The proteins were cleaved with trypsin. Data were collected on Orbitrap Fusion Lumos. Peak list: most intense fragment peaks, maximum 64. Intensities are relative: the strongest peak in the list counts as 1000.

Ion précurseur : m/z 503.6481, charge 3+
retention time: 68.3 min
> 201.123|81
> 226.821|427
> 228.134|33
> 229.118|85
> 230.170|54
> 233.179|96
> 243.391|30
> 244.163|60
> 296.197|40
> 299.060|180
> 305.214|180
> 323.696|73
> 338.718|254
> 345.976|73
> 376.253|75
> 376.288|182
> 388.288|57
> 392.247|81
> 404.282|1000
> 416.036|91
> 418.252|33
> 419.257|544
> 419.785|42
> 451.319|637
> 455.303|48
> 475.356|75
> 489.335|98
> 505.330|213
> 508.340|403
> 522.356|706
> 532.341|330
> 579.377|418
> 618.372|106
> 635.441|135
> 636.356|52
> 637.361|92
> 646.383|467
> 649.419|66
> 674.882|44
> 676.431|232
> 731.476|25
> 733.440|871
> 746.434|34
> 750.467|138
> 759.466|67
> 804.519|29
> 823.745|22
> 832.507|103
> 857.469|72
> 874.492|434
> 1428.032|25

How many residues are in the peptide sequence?
The peptide has 8 residues.

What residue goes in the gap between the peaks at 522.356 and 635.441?
Peak-to-peak difference 113.085; matches leucine or isoleucine (L/I), residue mass 113.084.

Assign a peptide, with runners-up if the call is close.
[TMTpro]-NINLDIAK[TMTpro]
Chance of being right: 99%
Other candidates: nothing close

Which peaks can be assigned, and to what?
y1 +K[TMTpro] = 451.32, y2 +A = 522.36, y3 +I = 635.44, y4 +D = 750.47, b1 +[TMTpro]-N = 419.26, b2 +I = 532.34, b3 +N = 646.38, b4 +L = 759.47, b5 +D = 874.49, y2-NH3 = 505.33, y4-NH3 = 733.44, b5-NH3 = 857.47, a4 = 731.48, LD-CO internal = 201.12, IN internal = 228.13, LD internal = 229.12, cleaved tag = 305.21

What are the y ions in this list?
y1, y2, y3 and y4.